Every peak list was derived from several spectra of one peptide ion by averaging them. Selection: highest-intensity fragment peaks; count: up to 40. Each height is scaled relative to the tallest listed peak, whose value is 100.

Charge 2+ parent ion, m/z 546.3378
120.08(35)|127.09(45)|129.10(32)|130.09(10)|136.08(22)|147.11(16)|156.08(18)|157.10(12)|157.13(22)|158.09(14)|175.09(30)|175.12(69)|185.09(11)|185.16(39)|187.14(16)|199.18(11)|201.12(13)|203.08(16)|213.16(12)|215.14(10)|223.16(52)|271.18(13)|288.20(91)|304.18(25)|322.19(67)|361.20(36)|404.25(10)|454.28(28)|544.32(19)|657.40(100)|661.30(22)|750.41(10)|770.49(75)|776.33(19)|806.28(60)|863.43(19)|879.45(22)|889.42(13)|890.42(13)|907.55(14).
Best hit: ALHILQQLR
Chance of being right: 99%
Could also be: -
Modifications: none
Calculated monoisotopic mass: 1090.6611 Da
Matched intensity: 46%
Bonds covered: 6 of 8
Protein: DNA polymerase III subunit delta (holA, P28630)
Location: 229-237
Organism: Escherichia coli
Order not fixed by the main ion series: A1-L2
Annotation: a2 (157.13), y1-NH3 (158.09), y1 (175.12), y2-NH3 (271.18), y2 (288.20), b3-H2O (304.18), b3 (322.19), y7 2+ (454.28), y4 (544.32), y5 (657.40), y6 (770.49), y7 (907.55)

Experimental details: The sample originates from Escherichia coli. Fragmentation = HCD.